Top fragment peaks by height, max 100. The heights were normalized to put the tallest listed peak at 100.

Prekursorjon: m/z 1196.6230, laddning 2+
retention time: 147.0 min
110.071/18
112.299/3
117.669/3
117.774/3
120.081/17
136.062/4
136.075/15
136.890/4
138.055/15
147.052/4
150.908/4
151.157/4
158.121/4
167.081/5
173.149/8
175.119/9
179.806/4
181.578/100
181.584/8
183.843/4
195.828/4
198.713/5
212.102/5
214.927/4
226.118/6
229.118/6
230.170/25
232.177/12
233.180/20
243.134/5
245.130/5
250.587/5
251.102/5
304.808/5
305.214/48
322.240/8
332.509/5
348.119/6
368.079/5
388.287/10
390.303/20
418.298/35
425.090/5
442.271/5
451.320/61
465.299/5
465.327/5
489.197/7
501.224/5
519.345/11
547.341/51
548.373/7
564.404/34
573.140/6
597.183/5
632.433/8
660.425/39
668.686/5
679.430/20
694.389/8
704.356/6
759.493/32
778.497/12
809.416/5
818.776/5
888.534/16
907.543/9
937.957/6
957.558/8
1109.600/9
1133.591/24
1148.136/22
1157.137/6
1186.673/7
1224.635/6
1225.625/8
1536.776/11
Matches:
1) (tmtpro)-LELVES(ph)LDSDEVDLK(tmtpro) (almost certain)
Modifications: a TMTpro tag on the N-terminus, phosphorylation on S6 and a TMTpro tag on K15 | Elemental formula: C89[13C]14H173N18[15N]4O39P | Mass error: -0.2 ppm | Cleavages seen: 12 of 14 | Protein match: Neuron navigator 1 (Nav1, Q8CH77) | Residues: 375-389 | Organism: Mus musculus | Neutral mass: 2391.231 Da | Order taken from the database: S6-L7, S9-D10
Interpreted peaks: intact tag (305.214) | a1 (390.303) | b1 (418.298) | y1 (451.320) | a2 (519.345) | b2 (547.341) | y2 (564.404) | a3 (632.433) | b3 (660.425) | y3 (679.430) | b4 (759.493) | y4 (778.497) | b5 (888.534) | y5 (907.543) | b6-98 (957.558) | y7 (1109.600) | y8 (1224.635)

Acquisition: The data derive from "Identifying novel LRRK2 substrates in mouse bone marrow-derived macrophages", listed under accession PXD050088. Organism of origin: Mus musculus. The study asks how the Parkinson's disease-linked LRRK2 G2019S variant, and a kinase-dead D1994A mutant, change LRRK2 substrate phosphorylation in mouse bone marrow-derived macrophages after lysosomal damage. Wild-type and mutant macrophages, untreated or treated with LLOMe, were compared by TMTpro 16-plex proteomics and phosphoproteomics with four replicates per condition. Recorded for this sample: material: bone marrow-derived macrophages. The digestion used trypsin. Fragmentation: HCD; instrument: Orbitrap Eclipse.